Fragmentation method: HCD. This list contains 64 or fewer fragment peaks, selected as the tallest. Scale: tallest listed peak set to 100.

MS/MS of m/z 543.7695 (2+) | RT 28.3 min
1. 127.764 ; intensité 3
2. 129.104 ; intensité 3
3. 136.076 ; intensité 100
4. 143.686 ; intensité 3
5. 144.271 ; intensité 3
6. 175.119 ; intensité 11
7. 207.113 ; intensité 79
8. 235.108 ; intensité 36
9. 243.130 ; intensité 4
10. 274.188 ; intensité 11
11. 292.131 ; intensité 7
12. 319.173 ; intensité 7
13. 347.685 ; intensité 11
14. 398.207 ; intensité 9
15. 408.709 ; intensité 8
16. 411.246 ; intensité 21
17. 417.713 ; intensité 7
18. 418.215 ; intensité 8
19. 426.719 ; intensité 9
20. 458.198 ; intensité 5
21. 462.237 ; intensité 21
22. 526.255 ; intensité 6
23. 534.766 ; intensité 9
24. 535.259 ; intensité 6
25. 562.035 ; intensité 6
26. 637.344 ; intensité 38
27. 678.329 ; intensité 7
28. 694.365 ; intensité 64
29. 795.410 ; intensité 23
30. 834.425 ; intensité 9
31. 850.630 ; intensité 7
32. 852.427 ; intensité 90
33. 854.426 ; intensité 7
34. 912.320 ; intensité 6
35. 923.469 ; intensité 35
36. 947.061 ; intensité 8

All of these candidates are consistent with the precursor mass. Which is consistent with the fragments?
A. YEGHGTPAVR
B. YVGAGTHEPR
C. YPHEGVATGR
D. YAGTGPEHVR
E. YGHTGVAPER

Option: D; peptide: YAGTGPEHVR.

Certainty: very high, 99%
Annotated peaks:
136.076	Y immonium
175.119	y(1)
207.113	a(2)
235.108	b(2)
274.188	y(2)
292.131	b(3)
319.173	y(5)(2+)
347.685	y(6)(2+)
398.207	y(7)(2+)
411.246	y(3)
417.713	y(8)-H2O(2+)
426.719	y(8)(2+)
462.237	y(9)(2+)
534.766	precursor-H2O(2+)
535.259	precursor-NH3(2+)
637.344	y(5)
694.365	y(6)
795.410	y(7)
834.425	y(8)-H2O
852.427	y(8)
923.469	y(9)